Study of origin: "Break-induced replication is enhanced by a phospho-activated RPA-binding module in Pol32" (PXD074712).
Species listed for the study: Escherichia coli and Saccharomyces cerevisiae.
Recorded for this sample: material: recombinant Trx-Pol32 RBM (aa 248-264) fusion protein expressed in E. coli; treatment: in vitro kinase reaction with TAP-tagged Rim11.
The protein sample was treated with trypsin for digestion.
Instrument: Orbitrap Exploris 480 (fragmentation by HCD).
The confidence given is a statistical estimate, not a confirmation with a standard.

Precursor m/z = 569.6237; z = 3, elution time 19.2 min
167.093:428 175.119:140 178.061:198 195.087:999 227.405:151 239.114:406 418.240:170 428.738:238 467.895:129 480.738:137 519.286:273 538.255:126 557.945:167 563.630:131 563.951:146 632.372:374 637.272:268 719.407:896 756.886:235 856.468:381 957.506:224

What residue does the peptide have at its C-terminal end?
Arginine, written R.

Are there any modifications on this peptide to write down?
Negative.

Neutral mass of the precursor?
It is 1705.849 Da, since (m/z − 1.00728) × 3 gives that value.

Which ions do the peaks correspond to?
a2	167.093
y1	175.119
b2	195.087
TH internal	239.114
y4	418.240
y8++	428.738
y5	519.286
b10++	538.255
precursor-H2O+++	563.630
precursor-NH3+++	563.951
y6	632.372
b6	637.272
y7	719.407
y14++	756.886
y8	856.468
y9	957.506

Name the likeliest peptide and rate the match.
GHENQAITHSITVGSR
Reliability: high, 99%
Not ruled out: n/a

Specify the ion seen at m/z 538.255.
Ion b10++ is the peak at m/z 538.255: the first 10 residues (GHENQAITHS), charge 2+.